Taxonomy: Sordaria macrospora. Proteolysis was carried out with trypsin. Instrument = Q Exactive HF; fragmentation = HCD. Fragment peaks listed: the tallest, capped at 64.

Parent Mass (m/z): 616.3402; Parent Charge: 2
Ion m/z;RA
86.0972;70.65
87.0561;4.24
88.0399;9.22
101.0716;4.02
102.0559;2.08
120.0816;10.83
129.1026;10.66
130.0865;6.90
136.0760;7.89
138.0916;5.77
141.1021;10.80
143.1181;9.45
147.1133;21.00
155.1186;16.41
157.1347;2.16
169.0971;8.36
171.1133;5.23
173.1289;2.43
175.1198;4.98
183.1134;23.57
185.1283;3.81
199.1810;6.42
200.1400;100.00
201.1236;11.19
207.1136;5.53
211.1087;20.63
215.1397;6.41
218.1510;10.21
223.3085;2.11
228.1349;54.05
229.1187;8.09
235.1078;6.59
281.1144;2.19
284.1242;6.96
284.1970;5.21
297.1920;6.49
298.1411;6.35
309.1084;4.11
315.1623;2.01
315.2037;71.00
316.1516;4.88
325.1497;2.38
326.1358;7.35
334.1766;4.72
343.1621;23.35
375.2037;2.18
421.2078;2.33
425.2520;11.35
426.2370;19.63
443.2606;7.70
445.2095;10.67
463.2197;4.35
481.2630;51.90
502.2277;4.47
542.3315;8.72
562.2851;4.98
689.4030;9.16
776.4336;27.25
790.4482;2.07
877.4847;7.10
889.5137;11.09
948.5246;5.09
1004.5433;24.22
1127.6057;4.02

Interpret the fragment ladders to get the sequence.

The precursor has m/z 616.3402 and charge 2+, which gives a neutral mass of 1230.666 Da.

y ions read from the C-terminal end; the starting point is water plus a proton (19.018):
y1 147.1133: +128.0955 = K
y2 218.1510: +71.0377 = A
y3 315.2037: +97.0527 = P
y4 443.2606: +128.0569 = Q
y5 542.3315: +99.0709 = V
y6 689.4030: +147.0715 = F
y7 776.4336: +87.0306 = S
y8 889.5137: +113.0801 = L/I
y9 1004.5433: +115.0296 = D
Subtracting the last y ion from MH+: 227.13 = tentatively A + R, or L/I + N, or Q + V, order unknown

b ladder, read from the N-terminal end, beginning with a proton (1.007):
b2 228.1349: +227.1276 = tentatively A + R, or L/I + N, or Q + V, order unknown
b3 343.1621: +115.0272 = D

Putting the steps together: [227.1276 Da]DLSFVQPAK. This is not a full sequence. L stands for leucine or isoleucine, which have the same mass.

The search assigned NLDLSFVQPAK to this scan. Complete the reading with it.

NL weighs 227.127, for the gap of 227.1276.
Calculated mass 1230.661 Da; observed 1230.666 Da.

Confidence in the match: very high
Fragment assignments: 86.10 = immonium L/I; 87.06 = a1; 88.04 = immonium D; 101.07 = immonium Q; 120.08 = immonium F; 129.10 = y1-H2O; 130.09 = y1-NH3; 141.10 = int PA-CO; 147.11 = y1; 169.10 = int PA; 200.14 = a2; 201.12 = y2-NH3; 207.11 = int SF-CO; 211.11 = b2-NH3; 218.15 = y2; 228.13 = b2; 229.12 = int LD; 235.11 = int SF; 297.19 = y3-H2O; 298.14 = int DLS-H2O; 315.20 = y3; 316.15 = int DLS; 325.15 = b3-H2O; 326.14 = b3-NH3; 334.18 = int SFV; 343.16 = b3; 375.20 = int FVQ; 425.25 = y4-H2O; 426.24 = y4-NH3; 443.26 = y4; 463.22 = int DLSF; 542.33 = y5; 689.40 = y6; 776.43 = y7; 889.51 = y8; 1004.54 = y9